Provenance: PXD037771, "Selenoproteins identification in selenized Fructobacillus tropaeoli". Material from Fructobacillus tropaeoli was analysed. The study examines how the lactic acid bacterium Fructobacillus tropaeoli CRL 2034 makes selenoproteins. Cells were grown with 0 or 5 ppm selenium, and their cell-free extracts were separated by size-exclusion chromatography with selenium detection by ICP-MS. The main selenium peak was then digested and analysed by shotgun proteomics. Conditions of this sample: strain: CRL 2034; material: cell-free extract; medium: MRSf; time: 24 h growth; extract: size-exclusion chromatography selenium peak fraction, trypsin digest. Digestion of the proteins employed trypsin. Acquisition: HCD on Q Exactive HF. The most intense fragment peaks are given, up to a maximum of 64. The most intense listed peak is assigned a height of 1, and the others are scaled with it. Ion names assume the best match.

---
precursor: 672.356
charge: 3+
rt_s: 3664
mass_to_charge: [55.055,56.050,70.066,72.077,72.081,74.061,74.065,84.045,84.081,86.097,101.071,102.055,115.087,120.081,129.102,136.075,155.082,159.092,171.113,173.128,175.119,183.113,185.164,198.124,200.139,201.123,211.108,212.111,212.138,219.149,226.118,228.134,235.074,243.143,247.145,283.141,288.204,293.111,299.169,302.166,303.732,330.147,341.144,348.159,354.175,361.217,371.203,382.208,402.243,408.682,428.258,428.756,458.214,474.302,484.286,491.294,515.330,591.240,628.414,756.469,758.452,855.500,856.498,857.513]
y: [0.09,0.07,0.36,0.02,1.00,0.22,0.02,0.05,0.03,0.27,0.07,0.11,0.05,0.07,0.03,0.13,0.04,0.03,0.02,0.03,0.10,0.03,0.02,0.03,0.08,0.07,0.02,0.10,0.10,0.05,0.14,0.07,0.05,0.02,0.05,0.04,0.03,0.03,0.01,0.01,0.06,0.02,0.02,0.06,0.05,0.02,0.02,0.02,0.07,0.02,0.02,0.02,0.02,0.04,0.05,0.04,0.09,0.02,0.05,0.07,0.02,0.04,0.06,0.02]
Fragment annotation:
| m/z | ion |
|---|---|
| 70.066 | Imm-P |
| 72.081 | Imm-V |
| 74.061 | Imm-T |
| 84.045 | Imm-Q-NH3 |
| 86.097 | Imm-L/I |
| 101.071 | Imm-Q |
| 173.128 | int. SI-CO |
| 175.119 | y1 |
| 183.113 | int. SI-H2O |
| 198.124 | int. PQ-CO |
| 200.139 | int. IN-CO |
| 201.123 | int. SI |
| 226.118 | int. PQ |
| 228.134 | int. IN |
| 235.074 | b2 |
| 288.204 | y2 |
| 330.147 | b3-H2O |
| 348.159 | b3 |
| 354.175 | int. PQQ |
| 402.243 | y3 |
| 458.214 | b4-H2O |
| 491.294 | y8(2+) |
| 515.330 | y4 |
| 591.240 | b5 |
| 628.414 | y5 |
| 756.469 | y6 |
Proposed peptide: M(ox)SIQDAATVTPQQLINIR
Confidence: 0.99
Share of listed intensity explained: 66%
Source protein: DNA-directed RNA polymerase subunit beta (rpoB, A0A3F3HHE0)
Stretches of unproven order: M1-S2, Q4-D5, A6-T10, P11-Q12